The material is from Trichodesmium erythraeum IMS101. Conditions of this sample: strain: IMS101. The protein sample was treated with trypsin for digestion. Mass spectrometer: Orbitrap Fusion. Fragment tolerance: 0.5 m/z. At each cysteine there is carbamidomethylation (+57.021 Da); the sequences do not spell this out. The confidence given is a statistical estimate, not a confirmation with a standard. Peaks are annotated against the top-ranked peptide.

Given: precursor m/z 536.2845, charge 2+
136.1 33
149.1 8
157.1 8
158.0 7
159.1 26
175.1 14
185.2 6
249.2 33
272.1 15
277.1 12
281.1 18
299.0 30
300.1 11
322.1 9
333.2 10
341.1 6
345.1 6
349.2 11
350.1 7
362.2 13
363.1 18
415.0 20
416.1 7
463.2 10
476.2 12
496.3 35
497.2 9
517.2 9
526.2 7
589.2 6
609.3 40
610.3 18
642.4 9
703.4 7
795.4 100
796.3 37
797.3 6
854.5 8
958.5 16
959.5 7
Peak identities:
- y1, 175.1
- y3, 333.2
- y4, 496.3
- y5, 609.3
- y6, 795.4
- y7, 958.5
- b2, 277.1
- b3, 463.2
- y1-H2O, 157.1
- a2, 249.2
- Imm-Y, 136.1
- Imm-W, 159.1
- y4 isotope, 497.2
- y5 isotope, 610.3
- y6 isotope, 796.3
- y7 isotope, 959.5
Putative peptide: IYWLYTGR
Conf.: 0.99
Modifications: none
Precursor error: -0.4 ppm
Intensity explained: 61%
Bond coverage: 6 of 7
Protein: ABC-1 (Tery_3296, Q10ZC0)
Residues: 283-290
Organism: Trichodesmium erythraeum
Observed mass: 1070.554 Da
Order not fixed by the main ion series: T6-G7